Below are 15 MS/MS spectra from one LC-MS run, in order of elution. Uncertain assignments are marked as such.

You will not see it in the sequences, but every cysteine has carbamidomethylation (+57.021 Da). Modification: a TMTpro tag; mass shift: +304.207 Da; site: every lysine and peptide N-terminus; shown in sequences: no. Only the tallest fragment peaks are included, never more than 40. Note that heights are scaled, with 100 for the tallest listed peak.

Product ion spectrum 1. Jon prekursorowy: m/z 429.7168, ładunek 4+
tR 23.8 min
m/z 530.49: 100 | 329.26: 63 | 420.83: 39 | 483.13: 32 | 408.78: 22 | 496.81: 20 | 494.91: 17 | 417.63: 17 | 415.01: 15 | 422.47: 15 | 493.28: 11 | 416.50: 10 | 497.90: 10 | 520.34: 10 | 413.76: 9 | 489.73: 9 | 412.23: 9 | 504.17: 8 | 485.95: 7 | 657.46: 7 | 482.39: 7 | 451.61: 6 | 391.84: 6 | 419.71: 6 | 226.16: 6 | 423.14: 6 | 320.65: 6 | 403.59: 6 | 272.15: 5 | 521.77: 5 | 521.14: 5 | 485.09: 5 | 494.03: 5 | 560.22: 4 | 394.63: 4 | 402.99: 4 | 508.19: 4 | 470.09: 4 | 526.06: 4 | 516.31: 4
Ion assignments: 272.15 y2; 560.22 y4; 494.91 b6^2+; 329.26 b3^2+ or y5^2+; 530.49 y9^2+ or b7^2+
Match: HSQTTEAPQCPR - high
Share of listed intensity explained: 36%; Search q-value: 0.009; Protein: Collagen IV NC1 domain-containing protein (Col4a5, Q8BNS7)

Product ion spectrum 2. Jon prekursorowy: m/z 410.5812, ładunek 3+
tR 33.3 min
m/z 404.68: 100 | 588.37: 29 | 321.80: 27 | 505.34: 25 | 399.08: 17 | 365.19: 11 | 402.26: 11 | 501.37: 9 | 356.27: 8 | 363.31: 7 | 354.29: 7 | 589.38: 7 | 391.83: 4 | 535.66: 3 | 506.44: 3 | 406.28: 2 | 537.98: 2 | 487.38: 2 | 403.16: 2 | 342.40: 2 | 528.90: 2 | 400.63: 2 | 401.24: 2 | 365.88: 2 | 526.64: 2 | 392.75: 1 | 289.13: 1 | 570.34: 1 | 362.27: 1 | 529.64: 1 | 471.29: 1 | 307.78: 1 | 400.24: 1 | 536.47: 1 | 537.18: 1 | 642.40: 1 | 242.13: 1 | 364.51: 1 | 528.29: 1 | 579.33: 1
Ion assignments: 402.26 y3; 501.37 y4; 588.37 y5; 363.31 y6^2+; 406.28 b1; 505.34 b2; 321.80 b3^2+; 365.19 b4^2+; 354.29 y6-18^2+; 356.27 b4-18^2+; 404.68 precursor-18^3+; 403.16 y3 iso1; 506.44 b2 iso1; 589.38 y5 iso1
Match: TVHSVINR - low; else TVHSVLNR - low

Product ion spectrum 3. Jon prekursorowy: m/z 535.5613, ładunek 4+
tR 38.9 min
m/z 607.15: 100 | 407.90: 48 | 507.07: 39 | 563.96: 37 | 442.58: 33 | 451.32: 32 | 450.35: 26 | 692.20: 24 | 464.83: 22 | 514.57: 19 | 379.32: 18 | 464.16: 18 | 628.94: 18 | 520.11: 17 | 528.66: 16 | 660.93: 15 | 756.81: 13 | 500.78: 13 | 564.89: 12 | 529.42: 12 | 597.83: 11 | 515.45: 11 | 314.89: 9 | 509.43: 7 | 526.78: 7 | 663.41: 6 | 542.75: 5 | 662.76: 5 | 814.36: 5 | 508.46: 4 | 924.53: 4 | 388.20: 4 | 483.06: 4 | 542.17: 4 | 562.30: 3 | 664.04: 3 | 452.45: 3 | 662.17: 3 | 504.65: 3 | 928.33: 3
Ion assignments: 451.32 y1; 507.07 y3^2+; 607.15 y5^2+; 663.41 y6^2+; 692.20 y7^2+; 756.81 y8^2+; 314.89 b3^2+; 379.32 b4^2+; 814.36 b5; 407.90 b5^2+; 464.16 b6^2+; 528.66 b7^2+; 628.94 b9^2+; 597.83 y5-18^2+; 442.58 y2^2+ or y6^3+; 563.96 b10^3+ or b8^2+; 452.45 y1 iso1
Match: HGEEGIEAEKK - very high
Share of listed intensity explained: 68%; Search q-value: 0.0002; Protein: Damage-control phosphatase ARMT1 (Armt1, A6H630)

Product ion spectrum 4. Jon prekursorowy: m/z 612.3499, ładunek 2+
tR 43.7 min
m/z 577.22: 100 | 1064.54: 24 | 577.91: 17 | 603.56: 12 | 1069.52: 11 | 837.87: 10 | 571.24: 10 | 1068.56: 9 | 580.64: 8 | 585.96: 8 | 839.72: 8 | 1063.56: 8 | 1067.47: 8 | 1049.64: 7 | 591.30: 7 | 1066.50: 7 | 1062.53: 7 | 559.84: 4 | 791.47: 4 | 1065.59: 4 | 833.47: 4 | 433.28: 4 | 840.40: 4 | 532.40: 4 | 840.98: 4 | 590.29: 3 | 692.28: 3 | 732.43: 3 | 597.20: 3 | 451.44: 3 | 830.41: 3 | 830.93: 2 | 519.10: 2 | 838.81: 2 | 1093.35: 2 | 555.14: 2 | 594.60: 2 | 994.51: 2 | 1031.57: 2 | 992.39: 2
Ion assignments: 791.47 y7; 433.28 b1; 532.40 b2; 732.43 b4; 833.47 b5; 1049.64 b7; 1031.57 b7-18; 603.56 precursor-18^2+
Match: QVSLTSER - high
Share of listed intensity explained: 12%; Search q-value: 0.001; Protein: Retinitis pigmentosa 1-like 1 protein (Rp1l1, Q8CGM2)

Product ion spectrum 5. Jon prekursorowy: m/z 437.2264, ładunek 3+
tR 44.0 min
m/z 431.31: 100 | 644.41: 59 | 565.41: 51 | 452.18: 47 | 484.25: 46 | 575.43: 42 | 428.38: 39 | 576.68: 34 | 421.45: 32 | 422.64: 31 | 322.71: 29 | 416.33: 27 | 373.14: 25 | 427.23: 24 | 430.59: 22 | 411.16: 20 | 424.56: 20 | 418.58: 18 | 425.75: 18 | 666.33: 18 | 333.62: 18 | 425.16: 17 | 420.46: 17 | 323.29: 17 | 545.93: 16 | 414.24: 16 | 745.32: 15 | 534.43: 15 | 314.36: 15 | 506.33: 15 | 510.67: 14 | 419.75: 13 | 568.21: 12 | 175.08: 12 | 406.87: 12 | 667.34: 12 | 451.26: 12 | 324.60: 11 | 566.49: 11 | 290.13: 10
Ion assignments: 175.08 y1; 290.13 y2; 427.23 y3; 484.25 y4; 644.41 y5; 322.71 y5^2+; 745.32 y6; 373.14 y6^2+; 452.18 b1; 565.41 b2; 666.33 b3; 510.67 b6^2+; 568.21 b7^2+; 431.31 precursor-18^3+; 566.49 b2 iso1
Match: FLTCGHDR - very high
Share of listed intensity explained: 48%; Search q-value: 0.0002; Protein: Echinoderm microtubule-associated protein-like 3 (Eml3, Q8VC03)

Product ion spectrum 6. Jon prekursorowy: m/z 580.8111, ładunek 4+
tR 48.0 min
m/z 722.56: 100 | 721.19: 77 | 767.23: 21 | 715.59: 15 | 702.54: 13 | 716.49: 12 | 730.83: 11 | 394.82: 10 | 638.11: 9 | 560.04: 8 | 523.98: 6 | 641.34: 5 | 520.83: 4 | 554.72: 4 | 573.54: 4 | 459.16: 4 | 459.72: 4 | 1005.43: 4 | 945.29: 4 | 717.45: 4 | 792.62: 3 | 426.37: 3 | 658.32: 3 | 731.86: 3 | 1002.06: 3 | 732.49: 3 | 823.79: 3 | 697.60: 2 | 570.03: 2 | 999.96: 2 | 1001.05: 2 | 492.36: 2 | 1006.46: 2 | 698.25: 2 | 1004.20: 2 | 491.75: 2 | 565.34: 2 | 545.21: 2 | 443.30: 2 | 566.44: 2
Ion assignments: 394.82 y6^2+; 459.16 y7^2+; 523.98 y8^2+; 792.62 y12^2+; 426.37 b2^2+; 638.11 b5^2+; 702.54 b6^2+; 767.23 b7^2+; 658.32 y5-17
Match: KNMYEEEINETRR - very high
Share of listed intensity explained: 20%; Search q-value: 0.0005; Protein: Lamin-B1 (Lmnb1, P14733)

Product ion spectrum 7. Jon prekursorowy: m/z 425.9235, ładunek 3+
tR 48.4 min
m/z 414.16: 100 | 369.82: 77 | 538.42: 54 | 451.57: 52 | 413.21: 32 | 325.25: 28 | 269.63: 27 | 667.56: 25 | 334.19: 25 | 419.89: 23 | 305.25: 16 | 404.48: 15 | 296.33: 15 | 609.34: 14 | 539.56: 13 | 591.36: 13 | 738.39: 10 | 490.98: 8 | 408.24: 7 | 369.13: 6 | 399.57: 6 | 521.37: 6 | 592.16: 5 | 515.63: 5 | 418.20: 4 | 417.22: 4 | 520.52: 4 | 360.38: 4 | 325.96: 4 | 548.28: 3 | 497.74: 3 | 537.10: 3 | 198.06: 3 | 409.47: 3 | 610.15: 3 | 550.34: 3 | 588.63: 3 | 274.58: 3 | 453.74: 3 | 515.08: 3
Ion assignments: 451.57 y1; 609.34 y3; 305.25 y3^2+; 667.56 b4; 413.21 b6^2+; 404.48 b6-18^2+; 334.19 y4^2+ or b4^2+; 610.15 y3 iso1
Match: TFGGGTK - moderate

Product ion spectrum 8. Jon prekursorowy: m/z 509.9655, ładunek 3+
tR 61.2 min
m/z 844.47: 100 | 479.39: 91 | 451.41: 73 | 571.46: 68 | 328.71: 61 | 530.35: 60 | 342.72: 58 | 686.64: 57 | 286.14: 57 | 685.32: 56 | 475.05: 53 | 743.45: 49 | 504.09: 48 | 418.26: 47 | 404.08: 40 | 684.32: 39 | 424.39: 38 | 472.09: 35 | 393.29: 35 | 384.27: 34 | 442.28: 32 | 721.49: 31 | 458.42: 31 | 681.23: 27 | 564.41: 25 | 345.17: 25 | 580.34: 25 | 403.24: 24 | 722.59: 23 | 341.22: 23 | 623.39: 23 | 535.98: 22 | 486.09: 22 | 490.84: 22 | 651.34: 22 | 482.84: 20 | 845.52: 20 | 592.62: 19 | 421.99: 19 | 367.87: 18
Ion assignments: 345.17 y3; 458.42 y4; 686.64 y6; 743.45 y7; 844.47 y8; 442.28 b1; 684.32 b3; 342.72 b3^2+; 393.29 b4^2+; 421.99 b5^2+; 535.98 b7^2+; 592.62 b8^2+; 286.14 y5^2+ or b2^2+; 479.39 y9^2+ or b6^2+; 571.46 y5 or b2; 504.09 precursor-18^3+; 845.52 y8 iso1
Match: HEITGDILVAR - very high
Share of listed intensity explained: 49%; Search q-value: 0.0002; Protein: MAGUK p55 subfamily member 4 (Mpp4, Q6P7F1)

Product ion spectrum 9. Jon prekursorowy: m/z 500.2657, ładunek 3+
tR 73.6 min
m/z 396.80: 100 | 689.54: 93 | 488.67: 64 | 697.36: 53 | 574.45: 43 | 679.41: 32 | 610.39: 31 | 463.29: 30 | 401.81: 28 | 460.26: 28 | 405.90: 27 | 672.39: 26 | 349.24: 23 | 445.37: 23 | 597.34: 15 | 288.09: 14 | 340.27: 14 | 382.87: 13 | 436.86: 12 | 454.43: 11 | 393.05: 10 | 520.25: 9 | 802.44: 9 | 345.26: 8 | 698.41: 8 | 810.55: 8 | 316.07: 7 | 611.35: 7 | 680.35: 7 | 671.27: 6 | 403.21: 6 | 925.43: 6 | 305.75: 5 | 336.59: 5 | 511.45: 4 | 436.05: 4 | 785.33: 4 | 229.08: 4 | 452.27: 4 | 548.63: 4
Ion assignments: 403.21 y3; 460.26 y4; 574.45 y5; 345.26 y6^2+; 802.44 y7; 401.81 y7^2+; 463.29 b2; 610.39 b3; 305.75 b3^2+; 697.36 b4; 349.24 b4^2+; 810.55 b5; 405.90 b5^2+; 925.43 b6; 520.25 b7^2+; 671.27 y6-18; 785.33 y7-17; 679.41 b4-18; 396.80 b5-18^2+; 454.43 b6-18^2+; 511.45 b7-18^2+; 597.34 b9-18^2+; 288.09 y2 or y5^2+; 445.37 y8^2+ or b2-18; 611.35 b3 iso1; 680.35 b4-18 iso1; 698.41 b4 iso1
Match: TGFSLDNGDLR - very high
Share of listed intensity explained: 68%; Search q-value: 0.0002; Protein: NSFL1 cofactor p47 (Nsfl1c, Q9CZ44)

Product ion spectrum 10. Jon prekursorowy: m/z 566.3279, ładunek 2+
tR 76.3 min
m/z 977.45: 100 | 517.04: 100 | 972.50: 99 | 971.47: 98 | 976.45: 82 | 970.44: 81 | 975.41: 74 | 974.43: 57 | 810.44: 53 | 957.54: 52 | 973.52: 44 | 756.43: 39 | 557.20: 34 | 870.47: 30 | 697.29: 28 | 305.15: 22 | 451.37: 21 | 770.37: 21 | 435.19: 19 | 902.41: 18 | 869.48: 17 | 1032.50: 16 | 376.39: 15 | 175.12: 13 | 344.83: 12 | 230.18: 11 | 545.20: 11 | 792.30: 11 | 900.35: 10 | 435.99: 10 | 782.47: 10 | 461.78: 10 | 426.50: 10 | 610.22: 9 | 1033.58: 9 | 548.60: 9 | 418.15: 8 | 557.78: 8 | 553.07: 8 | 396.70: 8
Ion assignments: 175.12 y1; 435.19 y3; 756.43 y6; 376.39 b1; 610.22 b3; 697.29 b4; 810.44 b5; 957.54 b6; 305.15 y2-17; 418.15 y3-17; 396.70 b5-18^2+; 782.47 a5; 557.20 precursor-18^2+
Match: AYASLFR - high
Share of listed intensity explained: 24%; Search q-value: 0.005; Protein: Retinal-specific phospholipid-transporting ATPase ABCA4 (Abca4, O35600)

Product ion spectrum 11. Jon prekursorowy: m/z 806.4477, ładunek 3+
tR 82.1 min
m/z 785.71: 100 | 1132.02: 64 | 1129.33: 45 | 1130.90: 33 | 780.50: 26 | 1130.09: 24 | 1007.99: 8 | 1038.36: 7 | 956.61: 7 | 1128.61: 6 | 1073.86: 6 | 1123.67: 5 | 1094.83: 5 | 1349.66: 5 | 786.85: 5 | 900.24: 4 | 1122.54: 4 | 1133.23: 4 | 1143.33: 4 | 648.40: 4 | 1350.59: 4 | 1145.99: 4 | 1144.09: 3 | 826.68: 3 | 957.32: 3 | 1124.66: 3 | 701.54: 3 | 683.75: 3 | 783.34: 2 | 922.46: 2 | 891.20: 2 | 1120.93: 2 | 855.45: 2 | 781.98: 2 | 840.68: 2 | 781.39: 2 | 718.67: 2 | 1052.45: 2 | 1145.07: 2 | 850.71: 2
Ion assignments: 1123.67 y10; 1349.66 y12; 1007.99 y19^2+; 826.68 b14^2+; 900.24 b15^2+; 956.61 b16^2+; 1038.36 b17^2+; 1073.86 b18^2+; 855.45 b6-17; 1124.66 y10 iso1; 1350.59 y12 iso1
Match: VASRPGPVPEAAQSFLYAPR - high
Share of listed intensity explained: 13%; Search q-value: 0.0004; Protein: Myosin-14 (Myh14, Q6URW6)

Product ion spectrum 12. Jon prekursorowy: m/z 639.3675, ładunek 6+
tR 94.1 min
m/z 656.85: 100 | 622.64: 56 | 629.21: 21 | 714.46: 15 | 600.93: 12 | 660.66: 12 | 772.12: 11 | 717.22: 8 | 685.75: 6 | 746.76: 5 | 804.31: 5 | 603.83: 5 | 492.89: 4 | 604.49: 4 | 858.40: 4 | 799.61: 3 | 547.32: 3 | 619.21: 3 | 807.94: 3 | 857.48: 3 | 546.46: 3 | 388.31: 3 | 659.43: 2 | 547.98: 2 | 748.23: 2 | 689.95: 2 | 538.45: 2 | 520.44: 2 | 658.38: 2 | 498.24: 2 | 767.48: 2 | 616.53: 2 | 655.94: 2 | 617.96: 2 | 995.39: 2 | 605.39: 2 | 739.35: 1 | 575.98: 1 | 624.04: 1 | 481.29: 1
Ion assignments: 689.95 y9^2+; 807.94 y11^2+; 857.48 y12^2+; 656.85 y15^3+; 520.44 b2; 619.21 b3; 660.66 b9^2+
Match: SQVETEDLILKPGVVHVIDIDRGEEK - high
Share of listed intensity explained: 39%; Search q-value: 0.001; Protein: Aquaporin-4 (Aqp4, P55088)

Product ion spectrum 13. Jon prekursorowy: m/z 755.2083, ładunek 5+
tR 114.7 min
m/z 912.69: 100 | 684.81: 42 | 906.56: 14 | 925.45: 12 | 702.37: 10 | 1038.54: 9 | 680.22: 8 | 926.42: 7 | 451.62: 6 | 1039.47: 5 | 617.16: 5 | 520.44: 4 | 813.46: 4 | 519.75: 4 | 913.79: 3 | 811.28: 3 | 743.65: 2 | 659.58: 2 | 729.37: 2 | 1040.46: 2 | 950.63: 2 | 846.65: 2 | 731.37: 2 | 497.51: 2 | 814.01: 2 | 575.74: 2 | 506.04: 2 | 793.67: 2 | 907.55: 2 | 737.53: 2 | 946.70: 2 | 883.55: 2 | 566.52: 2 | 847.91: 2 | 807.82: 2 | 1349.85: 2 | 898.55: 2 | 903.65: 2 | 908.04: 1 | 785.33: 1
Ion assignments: 617.16 y8^2+; 813.46 y20^3+; 811.28 b4; 925.45 b5; 1038.54 b6; 519.75 b6^2+; 702.37 y17^3+ or y10^2+; 906.56 y23-18^3+ or y23-17^3+; 926.42 b5 iso1; 1039.47 b6 iso1
Match: LDYDNIPTVVFSHPPIGTVGLTEDEAVHK - high
Share of listed intensity explained: 26%; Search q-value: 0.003; Protein: Glutathione reductase, mitochondrial (Gsr, P47791)

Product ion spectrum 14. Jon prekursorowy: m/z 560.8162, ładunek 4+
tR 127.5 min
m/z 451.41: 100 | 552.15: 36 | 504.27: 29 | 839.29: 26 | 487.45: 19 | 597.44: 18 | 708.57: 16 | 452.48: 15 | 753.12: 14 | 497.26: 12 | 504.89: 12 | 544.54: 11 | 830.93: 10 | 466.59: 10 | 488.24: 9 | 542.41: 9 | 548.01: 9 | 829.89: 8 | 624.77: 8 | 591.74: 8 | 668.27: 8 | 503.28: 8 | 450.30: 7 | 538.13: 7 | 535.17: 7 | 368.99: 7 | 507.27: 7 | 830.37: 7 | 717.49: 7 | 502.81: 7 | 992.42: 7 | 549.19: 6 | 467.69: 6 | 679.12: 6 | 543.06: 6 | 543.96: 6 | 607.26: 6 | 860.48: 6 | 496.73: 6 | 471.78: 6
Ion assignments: 451.41 y1; 504.27 y7^2+; 624.77 y9^2+; 992.42 b6; 668.27 b9^2+; 717.49 b10^2+; 753.12 b11^2+; 544.54 b7-18^2+; 708.57 b10-18^2+; 829.89 b13-18^2+; 535.17 a2; 839.29 b13^2+ or y13^2+; 452.48 y1 iso1
Match: EEWATAIQTVADGLK - high
Share of listed intensity explained: 50%; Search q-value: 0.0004; Protein: RAC-alpha serine/threonine-protein kinase (Akt1, P31750)

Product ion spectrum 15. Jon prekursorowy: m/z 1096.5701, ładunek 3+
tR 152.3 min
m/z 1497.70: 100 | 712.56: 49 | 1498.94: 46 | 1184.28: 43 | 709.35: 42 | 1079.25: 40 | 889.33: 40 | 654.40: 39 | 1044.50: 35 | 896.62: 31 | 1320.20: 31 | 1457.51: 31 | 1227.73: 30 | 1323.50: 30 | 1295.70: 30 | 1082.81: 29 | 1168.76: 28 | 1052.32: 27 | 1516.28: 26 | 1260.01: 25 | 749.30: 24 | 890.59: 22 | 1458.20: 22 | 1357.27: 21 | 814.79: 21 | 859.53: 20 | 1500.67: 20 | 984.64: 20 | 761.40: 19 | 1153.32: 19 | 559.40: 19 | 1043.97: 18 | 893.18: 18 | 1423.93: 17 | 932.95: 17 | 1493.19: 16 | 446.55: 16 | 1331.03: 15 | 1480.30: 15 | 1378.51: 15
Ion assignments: 559.40 y5; 1497.70 y14; 749.30 y14^2+; 859.53 y16^2+; 932.95 y17^2+; 709.35 b4; 1423.93 b11; 712.56 b11^2+; 1457.51 b25^2+; 1500.67 b26^2+
Match: SVAFPCISTGVFGYPNEEAAEVVLASLR - high
Share of listed intensity explained: 30%; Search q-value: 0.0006; Protein: ADP-ribose glycohydrolase MACROD1 (Macrod1, Q922B1)

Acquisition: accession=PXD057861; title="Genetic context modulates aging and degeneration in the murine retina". The sample under study is from Mus musculus. Recorded for this sample: material: retina; mixed conditions: nine mouse strains at 4, 12 and 18 months, both sexes, plus pooled carrier channel. The proteins were cleaved with trypsin. Setup: Orbitrap Eclipse, CID. Fragment tolerance: 0.5 m/z.